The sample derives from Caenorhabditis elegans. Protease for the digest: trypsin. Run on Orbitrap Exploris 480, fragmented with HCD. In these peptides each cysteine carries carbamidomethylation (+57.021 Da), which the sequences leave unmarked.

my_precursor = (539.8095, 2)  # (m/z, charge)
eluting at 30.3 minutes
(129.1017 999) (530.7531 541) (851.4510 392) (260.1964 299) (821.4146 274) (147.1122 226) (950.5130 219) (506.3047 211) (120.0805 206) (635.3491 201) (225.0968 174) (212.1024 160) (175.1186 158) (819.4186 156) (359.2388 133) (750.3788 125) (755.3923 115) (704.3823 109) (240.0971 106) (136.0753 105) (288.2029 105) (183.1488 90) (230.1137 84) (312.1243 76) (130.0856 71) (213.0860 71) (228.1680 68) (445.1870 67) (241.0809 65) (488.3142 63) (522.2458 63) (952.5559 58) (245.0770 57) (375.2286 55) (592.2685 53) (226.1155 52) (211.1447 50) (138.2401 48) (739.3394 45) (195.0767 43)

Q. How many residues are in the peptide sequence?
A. 9 residues.

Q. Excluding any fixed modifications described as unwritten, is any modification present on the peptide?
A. No.

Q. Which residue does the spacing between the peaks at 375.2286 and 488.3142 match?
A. Measured gap 113.0856 versus residue mass 113.0841: a match to leucine or isoleucine (L/I).

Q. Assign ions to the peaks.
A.
y1: 147.1122
y2: 260.1964
y3: 375.2286
y4: 488.3142
y6: 704.3823
y7: 851.4510
y8: 950.5130
b2: 228.1680
b7: 819.4186
y1-H2O: 129.1017
y1-NH3: 130.0856
b2-NH3: 211.1447
imm. F: 120.0805

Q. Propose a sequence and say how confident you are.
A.
* KVFSEIDIK	99%

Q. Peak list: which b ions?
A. b2 and b7.

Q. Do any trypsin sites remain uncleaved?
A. The enzyme failed to cut after K1, giving a count of 1.